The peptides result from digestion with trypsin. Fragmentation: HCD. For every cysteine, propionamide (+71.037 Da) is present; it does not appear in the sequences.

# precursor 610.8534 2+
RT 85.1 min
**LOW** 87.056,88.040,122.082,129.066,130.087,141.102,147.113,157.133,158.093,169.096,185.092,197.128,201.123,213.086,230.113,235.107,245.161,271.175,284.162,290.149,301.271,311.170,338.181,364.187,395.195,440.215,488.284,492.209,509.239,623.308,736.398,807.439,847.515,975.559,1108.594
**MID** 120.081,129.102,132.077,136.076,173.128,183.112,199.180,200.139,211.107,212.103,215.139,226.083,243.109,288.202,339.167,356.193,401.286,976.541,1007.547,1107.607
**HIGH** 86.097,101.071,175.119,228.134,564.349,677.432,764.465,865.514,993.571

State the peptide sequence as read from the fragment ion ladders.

The 2+ precursor at m/z 610.8534 corresponds to a neutral mass of 1219.692 Da.

Starting from water plus a proton (19.018), the y series reads from the C-terminus:
y1 175.119: +156.101 = R
y2 288.202: +113.083 = L/I
y3 401.286: +113.084 = L/I
y4 564.349: +163.063 = Y
y5 677.432: +113.083 = L/I
y6 764.465: +87.033 = S
y7 865.514: +101.049 = T
y8 993.571: +128.057 = Q
y9 1107.607: +114.036 = N
Remainder from the last y ion to MH+: 113.09 = L/I

With a proton (1.007) as the starting point, the b ladder from the N-terminus reads:
b2 228.134: +227.127 = a gap, perhaps A + R, or L/I + N, or Q + V
b3 356.193: +128.059 = Q

For the matched peptide, LNQTSLYILR, the calculated mass is 1219.692 Da. Telling L from I takes more than these masses.

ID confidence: secure
Peak identities: {"86.10": "Imm-L/I", "87.06": "Imm-N", "101.07": "Imm-Q", "136.08": "Imm-Y", "158.09": "y1-NH3", "173.13": "int SL-CO", "175.12": "y1", "183.11": "int SL-H2O", "200.14": "a2", "201.12": "int SL", "211.11": "b2-NH3", "212.10": "int QT-H2O", "228.13": "b2", "230.11": "int QT", "243.11": "int NQ", "271.18": "y2-NH3", "288.20": "y2", "338.18": "b3-H2O", "339.17": "b3-NH3", "356.19": "b3", "364.19": "int SLY", "401.29": "y3", "440.22": "b4-NH3", "488.28": "y8-H2O²⁺", "564.35": "y4", "677.43": "y5", "764.47": "y6", "865.51": "y7", "975.56": "y8-H2O", "976.54": "y8-NH3", "993.57": "y8", "1107.61": "y9"}